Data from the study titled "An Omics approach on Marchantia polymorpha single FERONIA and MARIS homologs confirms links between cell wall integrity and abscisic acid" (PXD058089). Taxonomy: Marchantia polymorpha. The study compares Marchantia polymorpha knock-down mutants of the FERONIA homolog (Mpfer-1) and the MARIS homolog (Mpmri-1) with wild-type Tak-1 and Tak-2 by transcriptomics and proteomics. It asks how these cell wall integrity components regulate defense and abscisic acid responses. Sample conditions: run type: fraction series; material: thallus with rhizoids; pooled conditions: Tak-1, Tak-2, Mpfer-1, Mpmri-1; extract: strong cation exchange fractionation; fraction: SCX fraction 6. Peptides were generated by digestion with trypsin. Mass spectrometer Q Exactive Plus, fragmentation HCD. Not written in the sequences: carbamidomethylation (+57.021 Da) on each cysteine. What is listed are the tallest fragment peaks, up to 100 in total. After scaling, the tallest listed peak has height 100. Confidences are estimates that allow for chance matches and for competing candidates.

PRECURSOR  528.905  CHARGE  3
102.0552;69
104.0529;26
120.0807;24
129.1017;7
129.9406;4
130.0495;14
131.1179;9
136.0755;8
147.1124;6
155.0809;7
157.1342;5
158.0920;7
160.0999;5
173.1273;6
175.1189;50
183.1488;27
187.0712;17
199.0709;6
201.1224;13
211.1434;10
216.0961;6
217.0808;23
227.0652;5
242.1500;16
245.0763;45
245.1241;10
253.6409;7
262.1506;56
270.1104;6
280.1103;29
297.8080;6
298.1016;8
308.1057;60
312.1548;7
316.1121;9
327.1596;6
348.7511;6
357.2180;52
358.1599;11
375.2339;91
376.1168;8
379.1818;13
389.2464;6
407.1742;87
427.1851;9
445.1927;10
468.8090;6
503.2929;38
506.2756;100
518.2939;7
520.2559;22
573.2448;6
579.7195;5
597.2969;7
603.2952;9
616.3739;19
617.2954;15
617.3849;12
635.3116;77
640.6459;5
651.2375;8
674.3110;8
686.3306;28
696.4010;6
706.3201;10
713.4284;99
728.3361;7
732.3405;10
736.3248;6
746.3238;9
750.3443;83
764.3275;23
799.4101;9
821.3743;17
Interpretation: CFVLDEADEMLSR 0.99
Formula: C66H105N17O24S2; Bonds covered: 10 of 12; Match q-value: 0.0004; Source protein: RNA helicase (AXG93_3661s1020, A0A176VKJ8); Species: Marchantia polymorpha; Neutral mass: 1583.693 Da; Stretches of unproven order: C1-F2, D5-E6
Labelled peaks: {"102.0552": "imm. E", "104.0529": "imm. M", "120.0807": "imm. F", "158.0920": "y1-17", "173.1273": "int(LS-28)", "175.1189": "y1", "187.0712": "int(AD)", "201.1224": "int(LS)", "217.0808": "int(DE-28)", "227.0652": "int(DE-18)", "245.0763": "int(DE)", "245.1241": "y2-17", "253.6409": "y4(2+)", "262.1506": "y2", "280.1103": "a2", "298.1016": "int(DEA-18)", "308.1057": "b2", "316.1121": "int(DEA)", "358.1599": "int(LDE)", "375.2339": "y3", "376.1168": "int(DEM)", "379.1818": "a3", "407.1742": "b3", "506.2756": "y4", "520.2559": "b4", "635.3116": "y5", "732.3405": "y6-18", "746.3238": "b6-18", "750.3443": "y6", "764.3275": "b6", "821.3743": "y7"}